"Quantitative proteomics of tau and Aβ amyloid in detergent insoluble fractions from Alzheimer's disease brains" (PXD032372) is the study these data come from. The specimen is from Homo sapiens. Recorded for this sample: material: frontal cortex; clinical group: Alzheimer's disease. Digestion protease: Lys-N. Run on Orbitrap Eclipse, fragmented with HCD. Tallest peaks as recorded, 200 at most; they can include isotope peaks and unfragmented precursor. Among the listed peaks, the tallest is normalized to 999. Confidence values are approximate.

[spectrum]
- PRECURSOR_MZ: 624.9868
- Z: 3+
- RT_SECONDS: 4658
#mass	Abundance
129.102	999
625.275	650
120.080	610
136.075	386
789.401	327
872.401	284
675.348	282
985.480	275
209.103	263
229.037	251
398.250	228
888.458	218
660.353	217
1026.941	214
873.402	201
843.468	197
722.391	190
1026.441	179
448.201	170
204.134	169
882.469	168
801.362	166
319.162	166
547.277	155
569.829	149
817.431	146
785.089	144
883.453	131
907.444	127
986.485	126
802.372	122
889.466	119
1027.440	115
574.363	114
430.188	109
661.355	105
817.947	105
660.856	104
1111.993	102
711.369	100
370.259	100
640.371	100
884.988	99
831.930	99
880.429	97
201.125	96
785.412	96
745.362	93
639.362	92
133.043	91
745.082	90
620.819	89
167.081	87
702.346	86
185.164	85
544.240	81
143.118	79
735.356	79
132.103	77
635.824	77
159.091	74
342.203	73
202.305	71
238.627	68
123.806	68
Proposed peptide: KEEVGEEAIVELVEN[Deamidated]GK
Assignment confidence: 99%
PTMs: deamidation on N15; Molecular formula: C80H133N19O32; Theoretical neutral mass: 1871.9364 Da; Share of listed intensity explained: 36%; Bond coverage: 9 of 16; Taxon: Homo sapiens; Measured neutral mass: 1871.939 Da; Order not shown by the fragments: K1-E7, G16-K17
Peak labels: y1-H2O+ (129.102); y7+ (789.401); b8+ (872.401); b9+ (985.480); y8+ (888.458); y6+ (660.353); b8+ isotope (873.402); y4+ (448.201); y2+ (204.134); b7+ (801.362); y3+ (319.162); y5+ (547.277); b9+ isotope (986.485); b7+ isotope (802.372); y8+ isotope (889.466); y4-H2O+ (430.188); y6+ isotope (661.355); internal IVE (342.203)